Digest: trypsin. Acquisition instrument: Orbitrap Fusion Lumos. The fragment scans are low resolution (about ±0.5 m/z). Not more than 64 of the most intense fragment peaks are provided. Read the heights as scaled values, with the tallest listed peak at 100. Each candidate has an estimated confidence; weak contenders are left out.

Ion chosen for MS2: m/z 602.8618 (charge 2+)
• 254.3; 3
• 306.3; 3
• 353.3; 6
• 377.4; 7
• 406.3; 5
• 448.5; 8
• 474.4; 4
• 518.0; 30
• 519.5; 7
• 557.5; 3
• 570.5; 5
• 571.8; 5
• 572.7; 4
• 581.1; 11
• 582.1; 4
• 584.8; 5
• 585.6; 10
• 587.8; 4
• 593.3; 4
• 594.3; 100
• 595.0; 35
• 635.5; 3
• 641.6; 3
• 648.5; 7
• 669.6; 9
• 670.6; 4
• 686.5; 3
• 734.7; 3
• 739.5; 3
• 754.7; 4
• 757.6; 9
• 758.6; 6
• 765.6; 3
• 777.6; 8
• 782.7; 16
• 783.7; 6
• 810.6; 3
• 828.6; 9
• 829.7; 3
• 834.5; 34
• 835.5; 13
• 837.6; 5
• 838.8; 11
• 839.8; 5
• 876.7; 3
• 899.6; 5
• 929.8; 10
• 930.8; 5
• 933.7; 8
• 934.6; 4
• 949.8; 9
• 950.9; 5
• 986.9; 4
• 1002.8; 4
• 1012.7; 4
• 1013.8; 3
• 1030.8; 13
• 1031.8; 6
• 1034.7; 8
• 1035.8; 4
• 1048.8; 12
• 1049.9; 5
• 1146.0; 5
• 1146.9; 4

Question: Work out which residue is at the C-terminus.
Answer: Arginine, i.e. R.

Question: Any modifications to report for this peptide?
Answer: None.

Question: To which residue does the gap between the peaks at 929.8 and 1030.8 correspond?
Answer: The match is threonine (T): gap 101.0, residue mass 101.0.

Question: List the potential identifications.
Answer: RVSQVVLFTR (prob. 99%)

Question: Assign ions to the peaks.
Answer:
- 406.3: y(3)-NH3+
- 519.5: y(4)-NH3+
- 570.5: b(5)+
- 594.3: precursor-H2O++
- 635.5: y(5)+
- 641.6: a(6)+
- 669.6: b(6)+
- 670.6: b(6)+ isotope
- 734.7: y(6)+
- 754.7: a(7)+
- 765.6: b(7)-NH3+
- 782.7: b(7)+
- 783.7: b(7)+ isotope
- 929.8: b(8)+
- 930.8: b(8)+ isotope
- 949.8: y(8)+
- 950.9: y(8)+ isotope
- 1002.8: a(9)+
- 1012.7: b(9)-H2O+
- 1030.8: b(9)+
- 1048.8: y(9)+
- 1049.9: y(9)+ isotope

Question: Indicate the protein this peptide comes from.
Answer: long-chain-alcohol oxidase (SELMODRAFT_116855, D8SH84), residues 483 to 492; number of other genes with the same peptide: 2.

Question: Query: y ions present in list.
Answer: y5, y6, y8 and y9.